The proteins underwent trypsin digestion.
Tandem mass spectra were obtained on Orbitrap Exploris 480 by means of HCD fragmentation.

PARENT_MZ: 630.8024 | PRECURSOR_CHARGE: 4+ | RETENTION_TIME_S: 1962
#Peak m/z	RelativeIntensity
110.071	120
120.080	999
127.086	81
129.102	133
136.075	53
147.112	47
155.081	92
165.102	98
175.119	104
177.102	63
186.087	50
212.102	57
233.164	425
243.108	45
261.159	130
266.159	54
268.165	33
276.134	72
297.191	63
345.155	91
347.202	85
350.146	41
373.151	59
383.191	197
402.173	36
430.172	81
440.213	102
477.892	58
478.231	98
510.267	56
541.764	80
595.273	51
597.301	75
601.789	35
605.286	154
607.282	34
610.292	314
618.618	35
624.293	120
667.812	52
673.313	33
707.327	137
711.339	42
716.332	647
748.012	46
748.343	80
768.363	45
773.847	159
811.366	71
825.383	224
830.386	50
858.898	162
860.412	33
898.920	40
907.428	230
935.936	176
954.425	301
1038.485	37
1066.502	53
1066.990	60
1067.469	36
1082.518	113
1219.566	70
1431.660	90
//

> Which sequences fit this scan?
IFQGGFGPGLDPDHKEGGNSYATR
Estimated confidence: high, 99%
Runners-up: nothing close

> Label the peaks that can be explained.
110.07 H immonium | 120.08 F immonium | 127.09 int GP-CO | 136.08 Y immonium | 155.08 int GP | 165.10 y3-H2O++ | 175.12 y1 | 186.09 int QG | 212.10 int GPG | 233.16 a2 | 243.11 int QGG | 261.16 b2 | 266.16 int HK | 268.17 int PGL | 276.13 int FQ | 347.20 y3 | 350.15 int PDH | 383.19 int PGLD | 477.89 y13+++ | 478.23 y13+++ iso1 | 510.27 y4 | 541.76 y10++ | 595.27 int PGLDPD | 597.30 y5 | 605.29 y17+++ | 607.28 int PDHKE | 610.29 y11++ | 624.29 y18+++ | 667.81 y12++ | 673.31 y19+++ | 707.33 y13-H2O++ | 711.34 y6 | 716.33 y13++ | 768.36 y7 | 773.85 y14++ | 825.38 y8 | 830.39 y15++ | 858.90 y16++ | 898.92 y17-NH3++ | 907.43 y17++ | 935.94 y18++ | 954.43 y9 | 1066.50 y21++ | 1082.52 y10 | 1219.57 y11 | 1431.66 y13

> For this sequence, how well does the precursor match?
The expected m/z is 630.8030, making the error -1.0 ppm.

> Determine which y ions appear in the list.
y1, y3, y4, y5, y6, y7, y8, y9, y10, y11, y12, y13, y14, y15, y16, y17, y18, y19 and y21.

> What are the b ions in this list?
b2.

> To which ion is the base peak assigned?
m/z: 120.080 | Ion: F immonium | Description: the immonium ion of phenylalanine